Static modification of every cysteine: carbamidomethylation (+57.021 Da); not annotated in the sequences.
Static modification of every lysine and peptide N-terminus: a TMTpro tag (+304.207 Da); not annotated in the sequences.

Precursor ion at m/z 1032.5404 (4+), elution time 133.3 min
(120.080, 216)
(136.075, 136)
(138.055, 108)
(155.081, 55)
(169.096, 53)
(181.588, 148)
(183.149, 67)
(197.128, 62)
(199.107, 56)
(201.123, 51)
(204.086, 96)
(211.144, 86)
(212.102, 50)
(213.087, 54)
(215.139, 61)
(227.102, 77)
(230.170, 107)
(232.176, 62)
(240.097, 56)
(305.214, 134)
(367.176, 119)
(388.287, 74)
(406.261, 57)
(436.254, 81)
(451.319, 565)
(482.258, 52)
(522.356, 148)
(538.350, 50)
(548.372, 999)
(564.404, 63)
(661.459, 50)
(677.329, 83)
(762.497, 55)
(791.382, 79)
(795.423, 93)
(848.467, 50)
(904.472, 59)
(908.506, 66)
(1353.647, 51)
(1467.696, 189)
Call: TM(+15.99)IELSDNENPWTIFLETVDPELAASGATLPK - 90%
Elemental formula: C172[13C]14H294N38[15N]4O60S
Intensity explained: 66%
Backbone bonds with an ion: 9 of 31
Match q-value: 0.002
Species: Mus musculus
Marked peaks:
(120.080, 216) <imm F>
(136.075, 136) <?>
(138.055, 108) <?>
(155.081, 55) <?>
(169.096, 53) <?>
(181.588, 148) <?>
(183.149, 67) <LP-CO internal>
(197.128, 62) <TI-H2O internal>
(199.107, 56) <PE-CO internal>
(201.123, 51) <LS internal>
(204.086, 96) <?>
(211.144, 86) <LP internal>
(212.102, 50) <NP internal>
(213.087, 54) <DP internal>
(215.139, 61) <TI internal>
(227.102, 77) <PE internal>
(230.170, 107) <?>
(232.176, 62) <?>
(240.097, 56) <?>
(305.214, 134) <cleaved tag>
(367.176, 119) <?>
(388.287, 74) <?>
(406.261, 57) <b1>
(436.254, 81) <?>
(451.319, 565) <y1>
(482.258, 52) <PELAA internal>
(522.356, 148) <?>
(538.350, 50) <?>
(548.372, 999) <y2>
(564.404, 63) <?>
(661.459, 50) <y3>
(677.329, 83) <?>
(762.497, 55) <y4>
(791.382, 79) <?>
(795.423, 93) <b4>
(848.467, 50) <?>
(904.472, 59) <?>
(908.506, 66) <b5>
(1353.647, 51) <b9>
(1467.696, 189) <b10>

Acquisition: Sample from Mus musculus. The sample: material: chondrocytes; extract: total protein (unenriched); fraction: 04. Peptides were produced with trypsin as the protease. Spectra were acquired on Orbitrap Fusion Lumos.